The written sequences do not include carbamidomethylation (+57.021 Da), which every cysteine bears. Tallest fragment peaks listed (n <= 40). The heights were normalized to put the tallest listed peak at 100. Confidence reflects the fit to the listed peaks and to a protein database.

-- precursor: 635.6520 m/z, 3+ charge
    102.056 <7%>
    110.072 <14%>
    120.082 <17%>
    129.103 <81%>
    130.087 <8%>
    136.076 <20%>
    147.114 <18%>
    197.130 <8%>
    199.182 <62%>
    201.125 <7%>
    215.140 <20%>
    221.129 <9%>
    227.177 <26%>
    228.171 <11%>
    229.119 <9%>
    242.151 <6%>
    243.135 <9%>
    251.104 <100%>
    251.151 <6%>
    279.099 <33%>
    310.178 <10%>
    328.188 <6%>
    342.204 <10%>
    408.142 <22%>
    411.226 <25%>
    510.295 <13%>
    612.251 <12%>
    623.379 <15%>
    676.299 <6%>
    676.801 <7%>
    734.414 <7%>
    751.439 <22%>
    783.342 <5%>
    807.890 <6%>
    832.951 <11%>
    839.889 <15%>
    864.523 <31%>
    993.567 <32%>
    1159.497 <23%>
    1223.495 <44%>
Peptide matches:
1) ILLDVKPWDDETDM[Oxidation]AK (90%)
PTMs: oxidation on M14 | Theoretical neutral mass: 1903.9237 Da | Cleavages seen: 5 of 15 | From protein: Elongation factor 1-beta (EEF1B2, P24534) | Protein positions: 142-157 | Species: Homo sapiens | Observed mass: 1903.934 Da | Order taken from the database: D4-V5, P7-A15
Identified fragments:
    102.056 <7%> <E immonium>
    110.072 <14%> <unknown>
    120.082 <17%> <unknown>
    129.103 <81%> <y1-H2O>
    130.087 <8%> <y1-NH3>
    136.076 <20%> <unknown>
    147.114 <18%> <y1>
    197.130 <8%> <unknown>
    199.182 <62%> <a2>
    201.125 <7%> <y2-NH3>
    215.140 <20%> <unknown>
    221.129 <9%> <unknown>
    227.177 <26%> <b2>
    228.171 <11%> <unknown>
    229.119 <9%> <unknown>
    242.151 <6%> <unknown>
    243.135 <9%> <unknown>
    251.104 <100%> <unknown>
    251.151 <6%> <unknown>
    279.099 <33%> <unknown>
    310.178 <10%> <unknown>
    328.188 <6%> <int(LDV)>
    342.204 <10%> <int(LLD)>
    408.142 <22%> <unknown>
    411.226 <25%> <unknown>
    510.295 <13%> <unknown>
    612.251 <12%> <y10²⁺>
    623.379 <15%> <unknown>
    676.299 <6%> <y11²⁺>
    676.801 <7%> <y11²⁺+i>
    734.414 <7%> <unknown>
    751.439 <22%> <unknown>
    783.342 <5%> <y13²⁺>
    807.890 <6%> <y14-CH4SO²⁺>
    832.951 <11%> <unknown>
    839.889 <15%> <y14²⁺>
    864.523 <31%> <unknown>
    993.567 <32%> <unknown>
    1159.497 <23%> <y10-CH4SO>
    1223.495 <44%> <y10>

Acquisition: Origin (species): Homo sapiens. Recorded for this sample: material: saliva; clinical group: healthy. Which fragmentation method? HCD.